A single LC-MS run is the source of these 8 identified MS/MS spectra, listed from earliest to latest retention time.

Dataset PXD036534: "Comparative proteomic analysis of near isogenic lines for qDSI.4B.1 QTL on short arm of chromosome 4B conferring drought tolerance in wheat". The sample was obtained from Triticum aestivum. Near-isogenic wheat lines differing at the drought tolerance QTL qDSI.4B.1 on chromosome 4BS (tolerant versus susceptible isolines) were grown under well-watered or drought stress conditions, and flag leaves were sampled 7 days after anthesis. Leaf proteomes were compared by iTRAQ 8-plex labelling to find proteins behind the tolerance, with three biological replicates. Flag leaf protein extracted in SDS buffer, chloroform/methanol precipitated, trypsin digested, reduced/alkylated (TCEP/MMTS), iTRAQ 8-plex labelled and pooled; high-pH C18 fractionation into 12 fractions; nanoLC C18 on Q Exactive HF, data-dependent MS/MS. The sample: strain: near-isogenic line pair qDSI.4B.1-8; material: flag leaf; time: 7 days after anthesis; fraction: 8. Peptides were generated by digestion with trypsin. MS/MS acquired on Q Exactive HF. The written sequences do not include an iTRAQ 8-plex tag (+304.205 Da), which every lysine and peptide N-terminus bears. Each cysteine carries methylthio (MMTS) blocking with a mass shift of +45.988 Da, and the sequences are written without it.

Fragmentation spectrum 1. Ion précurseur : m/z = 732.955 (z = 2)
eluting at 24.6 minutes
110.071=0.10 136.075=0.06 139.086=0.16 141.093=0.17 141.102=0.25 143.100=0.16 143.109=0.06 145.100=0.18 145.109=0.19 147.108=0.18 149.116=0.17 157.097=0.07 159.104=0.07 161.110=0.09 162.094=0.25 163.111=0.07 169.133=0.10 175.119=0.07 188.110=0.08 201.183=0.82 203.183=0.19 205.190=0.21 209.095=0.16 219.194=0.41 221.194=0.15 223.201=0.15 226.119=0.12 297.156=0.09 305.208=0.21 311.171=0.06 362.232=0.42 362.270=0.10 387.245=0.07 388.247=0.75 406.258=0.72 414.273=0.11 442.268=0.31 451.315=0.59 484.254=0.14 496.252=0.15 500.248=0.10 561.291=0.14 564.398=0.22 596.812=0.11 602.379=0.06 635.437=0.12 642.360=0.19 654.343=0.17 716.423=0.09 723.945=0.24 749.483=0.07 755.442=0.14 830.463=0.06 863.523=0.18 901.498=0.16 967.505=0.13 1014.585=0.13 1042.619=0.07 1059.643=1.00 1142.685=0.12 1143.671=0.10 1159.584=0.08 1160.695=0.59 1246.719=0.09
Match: TPVNNALK - 0.99
Mods: only the fixed ones | Molecular formula: C51[13C]14H113N17[15N]2O18 | Monoisotopic mass: 1463.8921 Da | Explained intensity: 31% | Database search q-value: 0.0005 | Stretches of unproven order: P2-V3
Interpreted peaks:
* 311.17 = int PVN
* 406.26 = b1+
* 451.32 = y1+
* 496.25 = int PVNNA
* 564.40 = y2+
* 602.38 = b3+
* 635.44 = y3+
* 716.42 = b4+
* 723.95 = precursor-H2O++
* 749.48 = y4+
* 830.46 = b5+
* 863.52 = y5+
* 901.50 = b6+
* 1014.59 = b7+
* 1042.62 = y7-NH3+
* 1059.64 = y7+

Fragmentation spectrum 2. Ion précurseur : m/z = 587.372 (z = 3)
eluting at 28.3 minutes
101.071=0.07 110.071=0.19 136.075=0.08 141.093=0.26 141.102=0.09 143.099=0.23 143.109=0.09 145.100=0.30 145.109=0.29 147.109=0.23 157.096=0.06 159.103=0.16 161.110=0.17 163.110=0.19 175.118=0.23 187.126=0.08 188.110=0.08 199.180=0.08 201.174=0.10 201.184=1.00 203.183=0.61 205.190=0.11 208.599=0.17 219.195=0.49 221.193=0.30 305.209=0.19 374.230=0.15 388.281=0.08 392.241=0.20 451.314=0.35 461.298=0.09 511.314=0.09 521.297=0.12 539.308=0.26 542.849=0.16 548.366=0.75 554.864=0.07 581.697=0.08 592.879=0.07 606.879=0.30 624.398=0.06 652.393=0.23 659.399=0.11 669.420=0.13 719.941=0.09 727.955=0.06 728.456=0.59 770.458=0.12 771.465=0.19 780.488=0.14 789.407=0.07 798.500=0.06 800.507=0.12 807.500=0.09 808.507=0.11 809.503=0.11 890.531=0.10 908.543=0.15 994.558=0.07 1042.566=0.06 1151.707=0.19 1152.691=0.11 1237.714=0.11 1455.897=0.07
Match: SFLKQPK - 0.90
Mods: only the fixed ones | Molecular formula: C61[13C]21H138N19[15N]3O19 | Monoisotopic mass: 1759.1124 Da | Explained intensity: 26% | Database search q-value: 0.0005 | Stretches of unproven order: none
Interpreted peaks:
* 101.07 = imm(Q)
* 305.21 = tag ion
* 392.24 = b1+
* 451.31 = y1+
* 511.31 = a2+
* 521.30 = b2-H2O+
* 539.31 = b2+
* 542.85 = b4++
* 548.37 = y2+
* 554.86 = y4++
* 581.70 = precursor-NH3+++
* 606.88 = b5++
* 624.40 = a3+
* 652.39 = b3+
* 659.40 = y3-NH3+

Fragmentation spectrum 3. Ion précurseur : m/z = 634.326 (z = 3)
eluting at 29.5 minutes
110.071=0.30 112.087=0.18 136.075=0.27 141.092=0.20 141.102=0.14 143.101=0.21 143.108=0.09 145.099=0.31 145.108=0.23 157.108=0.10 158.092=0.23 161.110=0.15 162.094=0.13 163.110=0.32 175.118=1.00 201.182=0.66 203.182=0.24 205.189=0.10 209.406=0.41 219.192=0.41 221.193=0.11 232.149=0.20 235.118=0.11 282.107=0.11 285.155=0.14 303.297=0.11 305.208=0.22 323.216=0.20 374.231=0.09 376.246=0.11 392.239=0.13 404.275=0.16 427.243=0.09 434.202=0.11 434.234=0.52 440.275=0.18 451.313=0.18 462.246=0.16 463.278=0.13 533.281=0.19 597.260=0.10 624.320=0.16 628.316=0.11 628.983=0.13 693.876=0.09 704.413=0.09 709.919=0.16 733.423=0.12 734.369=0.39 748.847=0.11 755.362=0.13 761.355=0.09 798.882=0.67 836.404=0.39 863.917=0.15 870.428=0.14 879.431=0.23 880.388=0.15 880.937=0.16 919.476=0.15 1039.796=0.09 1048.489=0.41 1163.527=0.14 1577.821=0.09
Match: SAFSRPDSLSDATSR - 0.90
Mods: only the fixed ones | Molecular formula: C72[13C]7H129N24[15N]O29 | Monoisotopic mass: 1899.9593 Da | Explained intensity: 33% | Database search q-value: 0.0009 | Stretches of unproven order: F3-R5, P6-D7, S8-D11, A12-S14
Interpreted peaks:
* 112.09 = imm(R-NH3)
* 157.11 = y1-H2O+
* 158.09 = y1-NH3+
* 175.12 = y1+
* 305.21 = tag ion
* 392.24 = b1+
* 427.24 = b5++
* 434.23 = y4+
* 463.28 = b2+
* 533.28 = b7++
* 628.32 = precursor-H2O+++
* 734.37 = b11++
* 755.36 = y14++
* 836.40 = y8+
* 863.92 = b14++
* 1048.49 = y10+

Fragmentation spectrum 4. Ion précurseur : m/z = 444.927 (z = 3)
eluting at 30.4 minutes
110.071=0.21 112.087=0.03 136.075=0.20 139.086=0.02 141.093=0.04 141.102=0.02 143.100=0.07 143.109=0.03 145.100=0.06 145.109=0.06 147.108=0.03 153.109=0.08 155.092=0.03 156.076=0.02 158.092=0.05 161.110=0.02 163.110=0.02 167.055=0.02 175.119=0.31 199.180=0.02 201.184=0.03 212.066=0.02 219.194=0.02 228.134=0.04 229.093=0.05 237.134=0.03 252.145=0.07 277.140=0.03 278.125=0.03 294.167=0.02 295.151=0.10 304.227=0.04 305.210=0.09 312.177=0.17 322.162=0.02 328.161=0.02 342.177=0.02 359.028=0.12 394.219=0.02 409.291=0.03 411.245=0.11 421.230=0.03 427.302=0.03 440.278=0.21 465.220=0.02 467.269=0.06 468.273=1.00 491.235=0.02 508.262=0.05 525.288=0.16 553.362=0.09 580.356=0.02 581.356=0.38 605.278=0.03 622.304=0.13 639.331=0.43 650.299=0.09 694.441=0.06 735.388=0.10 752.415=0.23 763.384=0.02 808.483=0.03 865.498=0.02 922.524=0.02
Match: YILNNVHR - 0.99
Mods: only the fixed ones | Molecular formula: C53[13C]7H97N18[15N]O15 | Monoisotopic mass: 1331.7617 Da | Explained intensity: 78% | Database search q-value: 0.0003 | Stretches of unproven order: none
Interpreted peaks:
* 110.07 = imm(H)
* 112.09 = imm(R-NH3)
* 136.08 = imm(Y)
* 158.09 = y1-NH3+
* 175.12 = y1+
* 228.13 = int LN
* 229.09 = int NN
* 237.13 = int VH
* 294.17 = y2-H2O+
* 295.15 = y2-NH3+
* 305.21 = tag ion
* 312.18 = y2+
* 328.16 = int NNV
* 342.18 = int LNN
* 394.22 = y3-NH3+
* 411.25 = y3+
* 440.28 = a1+
* 465.22 = int NNVH
* 468.27 = b1+
* 508.26 = y4-NH3+
* 525.29 = y4+
* 553.36 = a2+
* 581.36 = b2+
* 622.30 = y5-NH3+
* 639.33 = y5+
* 694.44 = b3+
* 735.39 = y6-NH3+
* 752.42 = y6+
* 808.48 = b4+
* 865.50 = y7+
* 922.52 = b5+

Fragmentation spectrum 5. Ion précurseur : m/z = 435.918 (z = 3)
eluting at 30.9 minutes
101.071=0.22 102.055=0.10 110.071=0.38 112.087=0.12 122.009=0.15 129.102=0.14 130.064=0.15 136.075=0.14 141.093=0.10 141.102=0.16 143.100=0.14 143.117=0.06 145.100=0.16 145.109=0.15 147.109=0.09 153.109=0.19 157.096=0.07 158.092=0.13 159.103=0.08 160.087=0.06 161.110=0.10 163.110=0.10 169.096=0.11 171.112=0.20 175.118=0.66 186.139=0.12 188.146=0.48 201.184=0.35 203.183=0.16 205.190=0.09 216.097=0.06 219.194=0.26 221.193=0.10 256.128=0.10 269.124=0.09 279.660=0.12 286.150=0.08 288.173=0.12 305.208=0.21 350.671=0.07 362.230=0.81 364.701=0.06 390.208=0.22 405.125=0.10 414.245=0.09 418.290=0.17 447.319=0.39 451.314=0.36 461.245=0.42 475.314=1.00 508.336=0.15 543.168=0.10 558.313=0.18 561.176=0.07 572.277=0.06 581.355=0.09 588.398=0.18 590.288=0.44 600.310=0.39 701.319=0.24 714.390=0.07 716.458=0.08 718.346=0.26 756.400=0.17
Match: GLLQEASQR - 0.99
Mods: only the fixed ones | Molecular formula: C48[13C]7H96N17[15N]O18 | Monoisotopic mass: 1304.7355 Da | Explained intensity: 44% | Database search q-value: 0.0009 | Stretches of unproven order: S7-Q8
Interpreted peaks:
* 101.07 = imm(Q)
* 102.06 = imm(E)
* 112.09 = imm(R-NH3)
* 158.09 = y1-NH3+
* 175.12 = y1+
* 216.10 = int SQ
* 286.15 = y2-NH3+
* 350.67 = y6-H2O++
* 362.23 = b1+
* 390.21 = y3+
* 447.32 = a2+
* 461.25 = y4+
* 475.31 = b2+
* 572.28 = y5-H2O+
* 588.40 = b3+
* 590.29 = y5+
* 701.32 = y6-NH3+
* 716.46 = b4+
* 718.35 = y6+

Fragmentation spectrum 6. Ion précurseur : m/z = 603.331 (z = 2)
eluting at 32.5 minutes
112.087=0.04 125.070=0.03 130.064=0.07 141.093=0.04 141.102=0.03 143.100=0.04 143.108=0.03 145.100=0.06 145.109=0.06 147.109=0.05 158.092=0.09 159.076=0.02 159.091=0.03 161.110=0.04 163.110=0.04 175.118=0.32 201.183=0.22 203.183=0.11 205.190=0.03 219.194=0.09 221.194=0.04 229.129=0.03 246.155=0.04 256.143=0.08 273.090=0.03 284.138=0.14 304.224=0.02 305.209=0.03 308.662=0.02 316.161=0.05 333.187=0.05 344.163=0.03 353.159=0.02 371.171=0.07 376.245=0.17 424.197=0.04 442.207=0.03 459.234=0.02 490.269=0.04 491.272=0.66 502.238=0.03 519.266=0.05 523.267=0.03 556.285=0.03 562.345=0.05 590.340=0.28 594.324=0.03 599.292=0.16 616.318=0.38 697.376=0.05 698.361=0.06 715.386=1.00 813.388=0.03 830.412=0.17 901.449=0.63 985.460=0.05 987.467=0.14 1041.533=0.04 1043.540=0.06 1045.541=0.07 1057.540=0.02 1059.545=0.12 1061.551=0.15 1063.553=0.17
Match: ADVPWSAR - 0.99
Mods: only the fixed ones | Molecular formula: C47[13C]7H84N15[15N]O15 | Monoisotopic mass: 1204.6507 Da | Explained intensity: 61% | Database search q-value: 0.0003 | Stretches of unproven order: none
Interpreted peaks:
* 112.09 = imm(R-NH3)
* 158.09 = y1-NH3+
* 159.08 = int SA
* 159.09 = imm(W)
* 175.12 = y1+
* 229.13 = y2-NH3+
* 246.16 = y2+
* 256.14 = int PW-CO
* 284.14 = int PW
* 308.66 = y5++
* 316.16 = y3-NH3+
* 333.19 = y3+
* 353.16 = int PWS-H2O
* 371.17 = int PWS
* 376.25 = b1+
* 442.21 = int PWSA
* 491.27 = b2+
* 502.24 = y4-NH3+
* 519.27 = y4+
* 562.35 = a3+
* 590.34 = b3+
* 594.32 = precursor-H2O++
* 599.29 = y5-NH3+
* 616.32 = y5+
* 697.38 = y6-H2O+
* 698.36 = y6-NH3+
* 715.39 = y6+
* 813.39 = y7-NH3+
* 830.41 = y7+

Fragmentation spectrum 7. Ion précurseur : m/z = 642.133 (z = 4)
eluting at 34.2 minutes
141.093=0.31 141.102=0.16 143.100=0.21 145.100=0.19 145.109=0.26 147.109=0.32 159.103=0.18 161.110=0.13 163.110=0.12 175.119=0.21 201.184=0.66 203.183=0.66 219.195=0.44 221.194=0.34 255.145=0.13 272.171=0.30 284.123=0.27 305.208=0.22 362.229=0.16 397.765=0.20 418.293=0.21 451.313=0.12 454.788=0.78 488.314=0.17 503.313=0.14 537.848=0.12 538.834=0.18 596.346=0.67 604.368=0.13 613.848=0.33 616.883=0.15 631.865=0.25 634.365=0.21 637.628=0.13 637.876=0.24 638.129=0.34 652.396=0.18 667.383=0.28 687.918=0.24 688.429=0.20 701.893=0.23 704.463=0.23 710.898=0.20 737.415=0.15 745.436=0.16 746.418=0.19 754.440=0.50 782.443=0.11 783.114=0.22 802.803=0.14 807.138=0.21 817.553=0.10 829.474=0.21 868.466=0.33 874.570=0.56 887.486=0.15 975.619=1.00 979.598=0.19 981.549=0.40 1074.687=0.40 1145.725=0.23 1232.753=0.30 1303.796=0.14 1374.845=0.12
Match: GKNPADAASAVTGIKPR - 0.99
Mods: only the fixed ones | Molecular formula: C91[13C]21H193N32[15N]3O32 | Monoisotopic mass: 2564.5166 Da | Explained intensity: 56% | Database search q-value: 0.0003 | Stretches of unproven order: none
Interpreted peaks:
* 175.12 = y1+
* 255.15 = y2-NH3+
* 272.17 = y2+
* 284.12 = int PAD
* 305.21 = tag ion
* 362.23 = b1+
* 397.77 = b2++
* 454.79 = b3++
* 488.31 = y6++
* 503.31 = b4++
* 537.85 = y7++
* 538.83 = b5++
* 596.35 = b6++
* 616.88 = y9++
* 631.87 = b7++
* 637.63 = precursor-H2O++++
* 637.88 = precursor-NH3++++
* 638.13 = precursor-NH3++++ isotope
* 652.40 = y10++
* 667.38 = b8++
* 687.92 = y11++
* 701.89 = b9-H2O++
* 704.46 = y3+
* 710.90 = b9++
* 737.42 = b10-H2O++
* 745.44 = y12++
* 746.42 = b10++
* 817.55 = y4+
* 829.47 = y14++
* 874.57 = y5+
* 975.62 = y6+
* 1074.69 = y7+
* 1145.73 = y8+
* 1232.75 = y9+
* 1303.80 = y10+
* 1374.85 = y11+

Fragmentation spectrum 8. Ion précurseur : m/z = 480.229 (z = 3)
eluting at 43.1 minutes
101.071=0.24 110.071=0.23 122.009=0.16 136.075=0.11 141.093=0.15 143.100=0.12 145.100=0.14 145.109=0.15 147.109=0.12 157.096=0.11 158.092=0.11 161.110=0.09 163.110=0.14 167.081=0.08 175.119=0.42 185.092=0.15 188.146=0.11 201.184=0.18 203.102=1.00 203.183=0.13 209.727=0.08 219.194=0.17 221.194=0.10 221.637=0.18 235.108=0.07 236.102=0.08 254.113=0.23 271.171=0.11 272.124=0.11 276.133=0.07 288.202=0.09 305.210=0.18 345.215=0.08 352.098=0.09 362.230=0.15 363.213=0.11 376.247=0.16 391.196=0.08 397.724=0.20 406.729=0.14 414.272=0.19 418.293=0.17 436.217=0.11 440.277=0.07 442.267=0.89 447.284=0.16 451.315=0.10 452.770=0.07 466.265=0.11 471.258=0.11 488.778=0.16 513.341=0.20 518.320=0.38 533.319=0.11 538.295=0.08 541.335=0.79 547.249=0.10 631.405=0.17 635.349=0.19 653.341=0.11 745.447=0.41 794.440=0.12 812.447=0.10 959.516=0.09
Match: HVPSSFQCPS - 0.99
Mods: only the fixed ones | Molecular formula: C55[13C]7H95N16[15N]O18S2 | Monoisotopic mass: 1437.6688 Da | Explained intensity: 50% | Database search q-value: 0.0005 | Stretches of unproven order: P3-S4, P9-S10
Interpreted peaks:
* 101.07 = imm(Q)
* 110.07 = imm(H)
* 185.09 = y2-H2O+
* 203.10 = y2+
* 221.64 = b1++
* 235.11 = int SF
* 254.11 = int PSS-H2O
* 271.17 = b2++
* 272.12 = int PSS
* 276.13 = int FQ
* 305.21 = tag ion
* 352.10 = y3+
* 363.21 = b4++
* 397.72 = b5-H2O++
* 406.73 = b5++
* 414.27 = a1+
* 442.27 = b1+
* 471.26 = b6-H2O++
* 513.34 = a2+
* 541.34 = b2+
* 547.25 = int PSSFQ
* 794.44 = b5-H2O+
* 812.45 = b5+
* 959.52 = b6+